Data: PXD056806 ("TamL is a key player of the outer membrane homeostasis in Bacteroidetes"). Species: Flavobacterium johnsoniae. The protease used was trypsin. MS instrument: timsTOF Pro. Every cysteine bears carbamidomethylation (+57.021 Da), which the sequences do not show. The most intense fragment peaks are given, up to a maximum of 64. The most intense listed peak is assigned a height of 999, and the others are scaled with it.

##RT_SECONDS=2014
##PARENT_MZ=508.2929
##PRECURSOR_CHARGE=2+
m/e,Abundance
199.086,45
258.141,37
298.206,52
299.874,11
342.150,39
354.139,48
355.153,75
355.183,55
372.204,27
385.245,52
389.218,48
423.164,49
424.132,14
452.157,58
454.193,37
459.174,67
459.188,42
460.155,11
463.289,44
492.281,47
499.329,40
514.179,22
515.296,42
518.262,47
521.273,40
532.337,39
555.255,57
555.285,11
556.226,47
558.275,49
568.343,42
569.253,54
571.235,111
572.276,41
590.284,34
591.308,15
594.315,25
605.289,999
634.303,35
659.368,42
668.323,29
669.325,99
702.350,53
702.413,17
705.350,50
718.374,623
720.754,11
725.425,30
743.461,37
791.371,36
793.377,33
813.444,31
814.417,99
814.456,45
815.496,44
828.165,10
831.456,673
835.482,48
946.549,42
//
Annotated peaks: 389.218 (y3); 518.262 (y4); 605.289 (y5); 718.374 (y6); 831.456 (y7); 258.141 (y2-NH3); 813.444 (y7-H2O); 459.188 (internal SENQ)
Top candidate: ALLLSENQK
Certainty: very high, 99%
Elemental formula: C44H78N12O15
Error: +0.3 ppm
Explained intensity: 54%
Cleavages seen: 5 of 8
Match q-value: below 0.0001
Source protein: Sulfite reductase (Ferredoxin) (SAMN05444388_101434, A0A1M5GIU7)
Protein positions: 619-627
Species: Flavobacterium johnsoniae
Order taken from the database: A1-L2, N7-K9